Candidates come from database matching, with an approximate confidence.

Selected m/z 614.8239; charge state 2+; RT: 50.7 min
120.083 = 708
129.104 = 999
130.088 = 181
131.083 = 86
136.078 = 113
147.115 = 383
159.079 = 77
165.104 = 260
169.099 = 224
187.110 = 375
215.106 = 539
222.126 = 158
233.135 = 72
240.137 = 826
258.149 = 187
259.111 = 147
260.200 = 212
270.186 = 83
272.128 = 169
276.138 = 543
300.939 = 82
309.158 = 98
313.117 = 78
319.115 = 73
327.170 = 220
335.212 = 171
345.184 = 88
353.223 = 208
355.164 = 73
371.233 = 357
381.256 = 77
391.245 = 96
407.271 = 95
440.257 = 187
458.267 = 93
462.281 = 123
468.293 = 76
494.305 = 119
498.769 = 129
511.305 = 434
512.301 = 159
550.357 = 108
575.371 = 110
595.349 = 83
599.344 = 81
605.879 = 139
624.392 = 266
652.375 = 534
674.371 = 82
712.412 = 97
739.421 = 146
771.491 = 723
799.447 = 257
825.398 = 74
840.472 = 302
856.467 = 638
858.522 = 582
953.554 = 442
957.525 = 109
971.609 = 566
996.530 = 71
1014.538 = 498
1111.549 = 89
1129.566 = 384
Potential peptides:
1. VDGTGFGTSFLK	confident, 99%
Theoretical neutral mass: 1227.6136 Da; Matched intensity: 42%; Backbone bonds with an ion: 11 of 11; Source protein: Phosphopentomutase (deoB, A0AAW9K3T7); Protein positions: 375-386; Neutral mass: 1227.633 Da; Order taken from the database: none
Labelled peaks:
120.083 = 708 "immonium F"
129.104 = 999 "y1-H2O"
130.088 = 181 "y1-NH3"
131.083 = 86 "unknown"
136.078 = 113 "unknown"
147.115 = 383 "y1"
159.079 = 77 "unknown"
165.104 = 260 "unknown"
169.099 = 224 "unknown"
187.110 = 375 "a2"
215.106 = 539 "b2"
222.126 = 158 "unknown"
233.135 = 72 "unknown"
240.137 = 826 "unknown"
258.149 = 187 "unknown"
259.111 = 147 "unknown"
260.200 = 212 "y2"
270.186 = 83 "unknown"
272.128 = 169 "b3"
276.138 = 543 "unknown"
300.939 = 82 "unknown"
309.158 = 98 "unknown"
313.117 = 78 "unknown"
319.115 = 73 "unknown"
327.170 = 220 "unknown"
335.212 = 171 "unknown"
345.184 = 88 "unknown"
353.223 = 208 "unknown"
355.164 = 73 "b4-H2O"
371.233 = 357 "unknown"
381.256 = 77 "unknown"
391.245 = 96 "unknown"
407.271 = 95 "y3"
440.257 = 187 "unknown"
458.267 = 93 "unknown"
462.281 = 123 "unknown"
468.293 = 76 "unknown"
494.305 = 119 "y4"
498.769 = 129 "y10-H2O++"
511.305 = 434 "unknown"
512.301 = 159 "unknown"
550.357 = 108 "unknown"
575.371 = 110 "unknown"
595.349 = 83 "y5"
599.344 = 81 "unknown"
605.879 = 139 "unknown"
624.392 = 266 "unknown"
652.375 = 534 "y6"
674.371 = 82 "unknown"
712.412 = 97 "unknown"
739.421 = 146 "unknown"
771.491 = 723 "unknown"
799.447 = 257 "y7"
825.398 = 74 "unknown"
840.472 = 302 "unknown"
856.467 = 638 "y8"
858.522 = 582 "unknown"
953.554 = 442 "unknown"
957.525 = 109 "y9"
971.609 = 566 "unknown"
996.530 = 71 "y10-H2O"
1014.538 = 498 "y10"
1111.549 = 89 "y11-H2O"
1129.566 = 384 "y11"
Probably mixed in: EKLSPVLAMIK, 2+, precursor 614.88. Ions: b2 258.149, b3 371.233, y3 391.245, b4 458.267, y4 462.281, y7 771.491, y8 858.522, y9 971.609

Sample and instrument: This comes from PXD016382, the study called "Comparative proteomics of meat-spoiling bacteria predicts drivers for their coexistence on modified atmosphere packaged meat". Recorded for this sample: material: bacterial cells; medium: meat simulation medium; time: exponential growth phase. The peptides result from digestion with trypsin. Instrument: Q Exactive HF-X; fragmentation: HCD.